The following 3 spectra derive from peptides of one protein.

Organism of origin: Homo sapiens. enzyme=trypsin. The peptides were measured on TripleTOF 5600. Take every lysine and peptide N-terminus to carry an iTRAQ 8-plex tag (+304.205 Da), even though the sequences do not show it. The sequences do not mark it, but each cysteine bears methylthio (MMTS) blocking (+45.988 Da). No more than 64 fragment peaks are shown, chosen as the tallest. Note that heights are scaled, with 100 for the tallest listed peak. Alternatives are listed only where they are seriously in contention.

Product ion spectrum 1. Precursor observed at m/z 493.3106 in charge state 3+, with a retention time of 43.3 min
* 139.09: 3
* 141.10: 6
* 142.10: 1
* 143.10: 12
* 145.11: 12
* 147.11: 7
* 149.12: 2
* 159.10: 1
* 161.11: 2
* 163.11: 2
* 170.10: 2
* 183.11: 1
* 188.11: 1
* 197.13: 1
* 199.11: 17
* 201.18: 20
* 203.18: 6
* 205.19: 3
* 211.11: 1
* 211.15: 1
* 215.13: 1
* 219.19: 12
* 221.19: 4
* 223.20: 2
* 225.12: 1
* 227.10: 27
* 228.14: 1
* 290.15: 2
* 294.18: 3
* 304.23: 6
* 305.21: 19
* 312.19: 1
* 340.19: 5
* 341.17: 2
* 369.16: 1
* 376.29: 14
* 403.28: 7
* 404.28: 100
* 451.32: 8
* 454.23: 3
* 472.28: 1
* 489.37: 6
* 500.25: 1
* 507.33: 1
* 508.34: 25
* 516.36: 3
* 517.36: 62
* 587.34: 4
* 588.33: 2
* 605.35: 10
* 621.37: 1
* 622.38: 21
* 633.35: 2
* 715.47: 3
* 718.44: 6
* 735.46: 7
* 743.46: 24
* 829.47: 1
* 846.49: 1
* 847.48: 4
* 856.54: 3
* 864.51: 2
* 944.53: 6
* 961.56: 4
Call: VIPELNGK (confidence 0.99)
Peak labels: intact tag at 305.21 | int(IPE) at 340.19 | a1 at 376.29 | b1 at 404.28 | y1 at 451.32 | int(PELN) at 454.23 | y6-H2O 2+ at 472.28 | a2 at 489.37 | y2 at 508.34 | b2 at 517.36 | y3-NH3 at 605.35 | y3 at 622.38 | a4 at 715.47 | y4-NH3 at 718.44 | y4 at 735.46 | b4 at 743.46 | y5-H2O at 846.49 | y5-NH3 at 847.48 | b5 at 856.54 | y5 at 864.51 | y6-NH3 at 944.53 | y6 at 961.56

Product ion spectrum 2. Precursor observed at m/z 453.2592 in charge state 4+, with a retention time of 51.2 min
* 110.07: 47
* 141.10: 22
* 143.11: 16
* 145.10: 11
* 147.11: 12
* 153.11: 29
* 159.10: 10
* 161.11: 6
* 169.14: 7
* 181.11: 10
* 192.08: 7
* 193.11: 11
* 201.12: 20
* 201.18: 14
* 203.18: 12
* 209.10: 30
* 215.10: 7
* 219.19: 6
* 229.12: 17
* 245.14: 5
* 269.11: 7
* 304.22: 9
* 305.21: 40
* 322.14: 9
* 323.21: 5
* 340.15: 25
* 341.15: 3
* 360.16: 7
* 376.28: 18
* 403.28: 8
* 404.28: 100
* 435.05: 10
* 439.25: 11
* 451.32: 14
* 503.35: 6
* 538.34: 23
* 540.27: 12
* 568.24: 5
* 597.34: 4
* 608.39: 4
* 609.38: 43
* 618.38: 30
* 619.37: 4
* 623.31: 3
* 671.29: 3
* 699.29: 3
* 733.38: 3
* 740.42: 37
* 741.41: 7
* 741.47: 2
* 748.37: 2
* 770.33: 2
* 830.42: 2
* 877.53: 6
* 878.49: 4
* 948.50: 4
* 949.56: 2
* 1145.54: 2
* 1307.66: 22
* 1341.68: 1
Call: VVDLMAHMASK (confidence 0.99)
Peak labels: H immonium at 110.07 | int(DL-CO) at 201.12 | int(AH) at 209.10 | int(VD) at 215.10 | int(DL) at 229.12 | int(HM) at 269.11 | intact tag at 305.21 | a1 at 376.28 | b1 at 404.28 | y5 2+ at 439.25 | y1 at 451.32 | b2 at 503.35 | y2 at 538.34 | y3 at 609.38 | b3 at 618.38 | y4 at 740.42 | y6 at 948.50 | y9 at 1307.66 | b10-H2O at 1341.68

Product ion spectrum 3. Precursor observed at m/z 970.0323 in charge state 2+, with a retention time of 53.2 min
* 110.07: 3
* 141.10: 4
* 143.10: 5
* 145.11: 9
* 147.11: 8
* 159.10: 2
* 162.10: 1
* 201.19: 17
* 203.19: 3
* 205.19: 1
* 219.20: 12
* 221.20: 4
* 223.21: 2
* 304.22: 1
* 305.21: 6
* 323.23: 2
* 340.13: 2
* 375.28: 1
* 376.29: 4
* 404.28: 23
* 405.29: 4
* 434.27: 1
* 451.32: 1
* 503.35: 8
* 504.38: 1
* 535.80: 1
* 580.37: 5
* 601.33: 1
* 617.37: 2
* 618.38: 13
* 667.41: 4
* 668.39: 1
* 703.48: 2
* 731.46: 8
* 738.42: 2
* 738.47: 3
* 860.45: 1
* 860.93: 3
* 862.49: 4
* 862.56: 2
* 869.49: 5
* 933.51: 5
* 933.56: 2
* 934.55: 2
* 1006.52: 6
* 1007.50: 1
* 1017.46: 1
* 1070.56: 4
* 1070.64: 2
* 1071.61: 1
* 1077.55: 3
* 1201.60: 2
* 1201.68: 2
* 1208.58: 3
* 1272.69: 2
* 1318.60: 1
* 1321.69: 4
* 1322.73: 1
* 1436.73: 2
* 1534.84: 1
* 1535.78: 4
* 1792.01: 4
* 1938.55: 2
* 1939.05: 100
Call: VVDLMAHMASKE (confidence 0.99)
Peak labels: intact tag at 305.21 | a1 at 376.29 | b1 at 404.28 | b2 at 503.35 | b7 2+ at 535.80 | y2 at 580.37 | b8 2+ at 601.33 | b3 at 618.38 | b4 at 731.46 | y4 at 738.42 | b5 at 862.49 | y6 at 1006.52 | y7 at 1077.55 | b9 at 1272.69 | y9 at 1321.69 | y10 at 1436.73 | y11 at 1535.78 | b11 at 1792.01 | precursor at 1939.05

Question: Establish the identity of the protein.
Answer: Glyceraldehyde-3-phosphate dehydrogenase (GAPDH, P04406).

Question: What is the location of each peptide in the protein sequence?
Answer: VIPELNGK (220-227), VVDLMAHMASK (324-334), VVDLMAHMASKE (324-335).

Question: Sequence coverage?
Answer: Covered residues: 20/335 (6%).